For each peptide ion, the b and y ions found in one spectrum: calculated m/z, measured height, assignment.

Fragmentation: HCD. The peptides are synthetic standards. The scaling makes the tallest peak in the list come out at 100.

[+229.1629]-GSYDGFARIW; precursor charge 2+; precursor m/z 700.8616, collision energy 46
205.097 42 y1
287.192 19 b1
318.181 9 y2
374.224 29 b2
474.282 5 y3
537.287 27 b3
545.319 9 y4
652.314 99 b4
692.388 2 y5
709.335 100 b5
749.409 59 y6
856.404 32 b6
864.436 3 y7
927.441 14 b7
1027.500 2 y8
1114.532 1 y9

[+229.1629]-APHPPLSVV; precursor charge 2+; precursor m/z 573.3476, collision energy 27
301.207 6 b1
316.690 5 b4^2+
365.216 1 b5^2+
398.260 2 b2
421.758 32 b6^2+
465.274 23 b7^2+
514.324 5 y5
514.808 34 b8^2+
535.319 100 b3
611.376 68 y6
632.372 3 b4

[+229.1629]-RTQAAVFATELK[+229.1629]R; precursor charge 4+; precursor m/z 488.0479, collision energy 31
323.234 1 y3^2+
488.291 100 y11^3+
547.332 2 y7^2+
592.357 1 b12^3+
596.866 1 y8^2+
652.862 1 b10^2+

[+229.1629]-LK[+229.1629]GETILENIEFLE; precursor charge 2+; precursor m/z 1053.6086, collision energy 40
148.060 4 y1
261.145 7 y2
343.254 6 b1
607.400 66 b7^2+
671.921 91 b8^2+
700.512 6 b2
728.942 100 b9^2+
757.534 2 b3
785.484 9 b10^2+
850.006 4 b11^2+
886.576 8 b4
987.624 12 b5
1100.708 10 b6
1213.792 5 b7
1342.835 4 b8
1456.878 4 b9

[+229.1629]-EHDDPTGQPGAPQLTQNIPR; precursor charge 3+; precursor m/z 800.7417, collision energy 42
175.119 16 y1
248.639 8 b2^2+
272.172 31 y2
306.153 11 b3^2+
359.213 28 b1
363.666 84 b4^2+
385.256 7 y3
412.193 8 b5^2+
462.717 5 b6^2+
491.227 6 b7^2+
496.272 16 b2
499.299 7 y4
533.804 3 y9^2+
555.257 6 b8^2+
611.299 34 b3
627.357 6 y5
726.326 100 b4
728.405 16 y6
823.378 2 b5
841.489 17 y7
924.426 3 b6
969.548 7 y8
981.448 6 b7
1066.600 27 y9
1109.506 7 b8
1137.637 2 y10
1194.659 5 y11
1291.712 12 y12

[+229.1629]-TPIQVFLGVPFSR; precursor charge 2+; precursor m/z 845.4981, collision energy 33
175.119 9 y1
262.151 1 y2
331.218 100 b1
506.272 23 y4
541.355 8 b3
605.341 2 y5
662.362 16 y6
669.413 12 b4
680.393 4 y12^2+
768.482 13 b5
775.446 8 y7
915.550 6 b6
922.515 18 y8
1021.583 11 y9
1028.634 6 b7
1085.656 10 b8
1149.641 11 y10
1184.724 14 b9
1262.726 3 y11
1359.778 61 y12
1515.877 1 b12

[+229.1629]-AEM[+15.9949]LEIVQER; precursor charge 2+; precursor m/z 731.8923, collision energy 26
301.207 77 b1
430.250 84 b2
432.220 25 y3
531.289 28 y4
577.285 31 b3
644.373 99 y5
690.369 28 b4
773.415 19 y6
819.412 95 b5
886.499 37 y7
932.496 86 b6
1031.564 82 b7
1033.535 41 y8
1159.623 40 b8
1162.577 40 y9
1288.666 100 b9

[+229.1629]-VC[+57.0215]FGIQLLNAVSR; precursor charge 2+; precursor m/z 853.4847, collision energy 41
175.119 98 y1
262.151 17 y2
329.239 63 b1
361.219 10 y3
432.257 13 y4
489.269 49 b2
546.299 13 y5
636.338 22 b3
693.359 100 b4
772.468 11 y7
806.443 60 b5
900.526 16 y8
934.502 95 b6
1013.610 7 y9
1047.586 33 b7
1070.632 26 y10
1160.670 8 b8
1217.700 20 y11
1377.731 41 y12

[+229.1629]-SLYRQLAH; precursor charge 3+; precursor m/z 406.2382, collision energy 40
156.077 100 y1
227.114 11 y2
317.202 28 b1
340.198 1 y3
375.229 67 b4^2+
430.286 32 b2
439.258 34 b5^2+
495.800 15 b6^2+
531.319 3 b7^2+
593.350 15 b3
749.451 4 b4
787.421 2 y6
877.509 5 b5

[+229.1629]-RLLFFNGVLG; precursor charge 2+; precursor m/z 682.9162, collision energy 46
189.123 54 y2
386.271 49 b1
453.792 36 b5^2+
499.355 21 b2
510.813 100 b6^2+
539.324 34 b7^2+
612.439 32 b3
759.508 53 b4
906.576 29 b5
1020.619 50 b6
1077.641 48 b7